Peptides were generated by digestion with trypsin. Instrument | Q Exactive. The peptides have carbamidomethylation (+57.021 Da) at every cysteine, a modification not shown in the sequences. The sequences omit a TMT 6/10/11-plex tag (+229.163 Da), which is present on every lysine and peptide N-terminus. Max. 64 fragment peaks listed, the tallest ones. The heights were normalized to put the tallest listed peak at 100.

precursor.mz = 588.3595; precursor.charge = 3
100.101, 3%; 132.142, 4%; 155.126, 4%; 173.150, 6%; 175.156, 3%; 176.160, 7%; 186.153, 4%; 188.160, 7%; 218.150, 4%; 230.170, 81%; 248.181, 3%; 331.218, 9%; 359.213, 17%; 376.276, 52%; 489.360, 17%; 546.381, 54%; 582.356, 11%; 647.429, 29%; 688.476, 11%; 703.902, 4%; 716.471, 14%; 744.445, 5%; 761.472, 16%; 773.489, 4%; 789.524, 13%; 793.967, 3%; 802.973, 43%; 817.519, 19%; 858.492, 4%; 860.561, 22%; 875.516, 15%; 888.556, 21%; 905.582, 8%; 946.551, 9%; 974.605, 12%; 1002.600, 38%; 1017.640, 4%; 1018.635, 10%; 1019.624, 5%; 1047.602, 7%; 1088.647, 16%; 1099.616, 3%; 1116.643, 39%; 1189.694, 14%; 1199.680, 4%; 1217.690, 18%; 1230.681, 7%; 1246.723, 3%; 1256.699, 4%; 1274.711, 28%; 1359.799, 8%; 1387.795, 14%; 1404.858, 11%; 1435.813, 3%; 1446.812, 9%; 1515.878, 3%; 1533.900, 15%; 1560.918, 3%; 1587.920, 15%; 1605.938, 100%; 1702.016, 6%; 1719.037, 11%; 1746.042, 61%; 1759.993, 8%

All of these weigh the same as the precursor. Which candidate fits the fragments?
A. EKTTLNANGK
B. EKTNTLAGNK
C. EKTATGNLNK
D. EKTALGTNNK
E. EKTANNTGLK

Selected: E, EKTANNTGLK. The b and y ions that match come to 8 for A, 8 for B, 10 for C, 10 for D and 18 for E.

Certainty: secure, 99%
Fragment ions:
| m/z | ion |
|---|---|
| 230.17 | whole tag |
| 331.22 | a1 |
| 359.21 | b1 |
| 376.28 | y1 |
| 489.36 | y2 |
| 546.38 | y3 |
| 582.36 | p-18^3+ |
| 647.43 | y4 |
| 688.48 | a2 |
| 716.47 | b2 |
| 744.45 | y5-17 |
| 761.47 | y5 |
| 789.52 | a3 |
| 817.52 | b3 |
| 858.49 | y6-17 |
| 860.56 | a4 |
| 875.52 | y6 |
| 888.56 | b4 |
| 946.55 | y7 |
| 974.61 | a5 |
| 1002.60 | b5 |
| 1047.60 | y8 |
| 1088.65 | a6 |
| 1099.62 | b6-17 |
| 1116.64 | b6 |
| 1189.69 | a7 |
| 1199.68 | b7-18 |
| 1217.69 | b7 |
| 1246.72 | a8 |
| 1256.70 | b8-18 |
| 1274.71 | b8 |
| 1359.80 | a9 |
| 1387.80 | b9 |
| 1404.86 | y9 |